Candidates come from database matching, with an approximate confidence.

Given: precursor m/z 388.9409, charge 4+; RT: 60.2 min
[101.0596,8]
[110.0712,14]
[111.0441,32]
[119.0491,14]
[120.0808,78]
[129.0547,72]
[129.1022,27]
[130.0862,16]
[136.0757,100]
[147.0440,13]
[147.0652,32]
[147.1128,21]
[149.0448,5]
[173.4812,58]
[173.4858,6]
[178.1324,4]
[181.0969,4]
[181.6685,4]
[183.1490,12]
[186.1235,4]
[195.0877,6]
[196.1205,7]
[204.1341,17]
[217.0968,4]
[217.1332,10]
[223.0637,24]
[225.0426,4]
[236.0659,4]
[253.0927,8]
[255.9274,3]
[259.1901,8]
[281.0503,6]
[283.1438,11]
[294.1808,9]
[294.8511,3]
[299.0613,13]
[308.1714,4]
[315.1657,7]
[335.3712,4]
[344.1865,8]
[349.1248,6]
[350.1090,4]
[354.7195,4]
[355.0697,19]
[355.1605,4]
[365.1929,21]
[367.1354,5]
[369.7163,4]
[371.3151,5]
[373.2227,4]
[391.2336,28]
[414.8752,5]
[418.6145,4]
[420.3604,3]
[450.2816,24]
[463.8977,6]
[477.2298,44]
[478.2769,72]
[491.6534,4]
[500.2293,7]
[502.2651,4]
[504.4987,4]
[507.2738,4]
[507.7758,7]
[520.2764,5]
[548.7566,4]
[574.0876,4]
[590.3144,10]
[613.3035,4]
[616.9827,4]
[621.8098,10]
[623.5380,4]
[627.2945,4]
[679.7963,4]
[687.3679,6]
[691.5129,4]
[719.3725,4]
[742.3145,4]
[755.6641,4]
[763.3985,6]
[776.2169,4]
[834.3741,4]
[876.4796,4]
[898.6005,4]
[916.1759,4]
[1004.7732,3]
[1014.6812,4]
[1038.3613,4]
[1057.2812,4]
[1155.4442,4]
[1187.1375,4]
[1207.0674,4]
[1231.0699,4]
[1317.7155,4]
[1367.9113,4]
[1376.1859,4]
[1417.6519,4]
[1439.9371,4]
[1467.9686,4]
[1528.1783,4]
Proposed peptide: YFNDHLDKEPFK
How sure: secure
Modifications: none; Mass error: -0.8 ppm; Share of listed intensity explained: 32%; Bond coverage: 9 of 11; Protein: Uncharacterized protein (CHLRE_03g206550v5, A8IX81); Position in protein: 98-109; Neutral mass: 1551.734 Da; Residues whose order the peaks leave open: N3-D4, D7-K8
Peak assignments: 136.0757 immonium Y, 120.0808 immonium F, 391.2336 y3, 129.1022 y1-H2O, 147.1128 y1, 130.0862 y1-NH3, 110.0712 immonium H, 283.1438 a2, 621.8098 y10^2, 294.1808 y2, 196.1205 y3^2, 463.8977 y11^3, 763.3985 y6, 367.1354 int(NDH), 520.2764 y4, 414.8752 y10^3, 502.2651 y4-H2O, 876.4796 y7, 373.2227 y3-H2O, 507.2738 y8^2

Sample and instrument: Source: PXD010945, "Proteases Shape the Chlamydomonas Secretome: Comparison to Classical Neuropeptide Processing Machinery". In terms of species, the sample is from Chlamydomonas reinhardtii. Experimental condition: material: soluble secretome of mating gametes; extract: SDS-PAGE gel slice, tryptic digest. For digestion, trypsin was used. Run on Orbitrap Fusion, fragmented with HCD.